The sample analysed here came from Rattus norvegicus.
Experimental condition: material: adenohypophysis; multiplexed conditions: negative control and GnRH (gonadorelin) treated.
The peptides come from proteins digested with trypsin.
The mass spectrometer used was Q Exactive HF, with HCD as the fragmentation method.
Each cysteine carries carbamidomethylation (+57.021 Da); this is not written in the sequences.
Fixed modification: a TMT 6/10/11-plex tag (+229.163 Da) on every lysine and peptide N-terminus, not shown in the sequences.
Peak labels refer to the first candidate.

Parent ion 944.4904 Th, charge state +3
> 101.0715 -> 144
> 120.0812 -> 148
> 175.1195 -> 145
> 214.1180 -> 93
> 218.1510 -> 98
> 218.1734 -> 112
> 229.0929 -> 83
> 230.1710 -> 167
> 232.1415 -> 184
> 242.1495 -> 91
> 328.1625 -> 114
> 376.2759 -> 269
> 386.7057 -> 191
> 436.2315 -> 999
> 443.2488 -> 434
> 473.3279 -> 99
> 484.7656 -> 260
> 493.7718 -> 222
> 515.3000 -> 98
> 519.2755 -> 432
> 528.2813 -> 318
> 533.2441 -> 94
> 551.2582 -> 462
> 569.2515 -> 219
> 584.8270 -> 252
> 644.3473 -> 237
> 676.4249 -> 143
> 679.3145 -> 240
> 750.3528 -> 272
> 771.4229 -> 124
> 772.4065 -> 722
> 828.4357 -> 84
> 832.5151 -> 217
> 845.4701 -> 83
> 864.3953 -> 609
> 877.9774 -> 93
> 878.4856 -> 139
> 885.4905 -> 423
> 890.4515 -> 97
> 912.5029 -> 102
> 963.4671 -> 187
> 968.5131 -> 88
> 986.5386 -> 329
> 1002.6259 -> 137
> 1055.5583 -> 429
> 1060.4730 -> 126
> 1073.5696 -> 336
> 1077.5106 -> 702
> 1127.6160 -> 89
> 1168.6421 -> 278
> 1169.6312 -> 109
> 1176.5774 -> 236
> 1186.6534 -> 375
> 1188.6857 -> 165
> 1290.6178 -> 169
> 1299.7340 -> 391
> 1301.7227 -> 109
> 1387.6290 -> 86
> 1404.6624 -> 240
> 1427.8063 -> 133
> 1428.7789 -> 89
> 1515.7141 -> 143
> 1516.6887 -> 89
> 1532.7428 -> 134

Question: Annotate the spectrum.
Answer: 101.0715 Q immonium; 120.0812 F immonium; 175.1195 y1; 214.1180 internal-NV; 229.0929 internal-NN; 230.1710 intact tag; 232.1415 y2; 242.1495 internal-QL; 328.1625 internal-NNV; 436.2315 y4; 515.3000 b3; 551.2582 y5; 644.3473 b4; 679.3145 y6; 750.3528 y7; 772.4065 b5; 864.3953 y8; 885.4905 b6; 963.4671 y9; 986.5386 b7; 1055.5583 b8-H2O; 1073.5696 b8; 1077.5106 y10; 1168.6421 b9-H2O; 1169.6312 b9-NH3; 1176.5774 y11; 1186.6534 b9; 1290.6178 y12; 1299.7340 b10; 1387.6290 y13-NH3; 1404.6624 y13; 1427.8063 b11

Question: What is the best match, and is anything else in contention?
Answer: GDLEQLTSLLQNNVNVNAQN[+0.9840]GFGR, 99%

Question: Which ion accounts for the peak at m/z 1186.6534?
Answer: m/z 1186.6534, ion b9, the first 9 residues (GDLEQLTSL), charge 1+.

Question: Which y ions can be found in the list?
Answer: y1, y2, y4, y5, y6, y7, y8, y9, y10, y11, y12 and y13.

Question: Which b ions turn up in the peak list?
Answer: b3, b4, b5, b6, b7, b8, b9, b10 and b11.

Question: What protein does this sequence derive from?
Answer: Cyclin-dependent kinase 4 inhibitor C (Cdkn2c, Q8R5G4), residues 16 to 39.